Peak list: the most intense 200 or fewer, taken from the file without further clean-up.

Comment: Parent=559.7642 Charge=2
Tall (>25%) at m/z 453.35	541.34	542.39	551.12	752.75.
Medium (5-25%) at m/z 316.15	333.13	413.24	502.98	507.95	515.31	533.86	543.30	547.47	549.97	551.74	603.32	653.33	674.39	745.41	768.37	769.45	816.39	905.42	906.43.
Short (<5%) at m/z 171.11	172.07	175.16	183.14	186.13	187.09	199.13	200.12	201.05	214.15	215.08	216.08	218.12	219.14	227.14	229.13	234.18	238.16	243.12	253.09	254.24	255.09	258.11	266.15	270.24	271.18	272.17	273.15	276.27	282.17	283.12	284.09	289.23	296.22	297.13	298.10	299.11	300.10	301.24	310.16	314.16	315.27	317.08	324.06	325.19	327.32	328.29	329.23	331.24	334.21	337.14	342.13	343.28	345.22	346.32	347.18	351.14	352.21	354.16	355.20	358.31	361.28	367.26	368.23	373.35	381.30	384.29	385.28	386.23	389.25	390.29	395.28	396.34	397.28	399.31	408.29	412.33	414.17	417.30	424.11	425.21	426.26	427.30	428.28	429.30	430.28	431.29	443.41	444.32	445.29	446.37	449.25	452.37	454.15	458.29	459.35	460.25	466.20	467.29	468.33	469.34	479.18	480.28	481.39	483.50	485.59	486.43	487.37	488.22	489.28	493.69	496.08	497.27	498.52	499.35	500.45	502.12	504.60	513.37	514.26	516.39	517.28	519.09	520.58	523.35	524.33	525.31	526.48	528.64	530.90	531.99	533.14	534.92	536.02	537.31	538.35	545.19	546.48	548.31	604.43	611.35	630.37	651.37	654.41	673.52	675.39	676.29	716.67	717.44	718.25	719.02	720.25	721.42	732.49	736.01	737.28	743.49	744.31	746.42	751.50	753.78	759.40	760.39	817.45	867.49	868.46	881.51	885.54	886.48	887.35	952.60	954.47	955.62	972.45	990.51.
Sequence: NVHDGQSFSK
Match probability: 99%
Formula: C47H71N15O17
Calculated monoisotopic mass: 1117.5152 Da
Error: -1.2 ppm
Cleavages seen: 6 of 9
Protein's organism: Butyrivibrio fibrisolvens
Precursor neutral mass: 1117.514 Da
Residues the ladder does not order: N1-V2, S7-F8, S9-K10
Annotation: 468.33: y4, 653.33: y6, 768.37: y7, 905.42: y8, 453.35: y8++, 351.14: b3, 466.20: b4, 523.35: b5, 885.54: b8, 333.13: b3-H2O, 186.13: a2, 551.12: prec-H2O++, 551.74: prec-NH3++, 352.21: b3 iso1, 467.29: b4 iso1, 469.34: y4 iso1, 654.41: y6 iso1, 769.45: y7 iso1, 886.48: b8 iso1, 906.43: y8 iso1

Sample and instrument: Experimental condition: medium: YCFA medium. Proteolysis was carried out with trypsin. Fragmentation | CID. The fragment scans are low resolution (about ±0.5 m/z).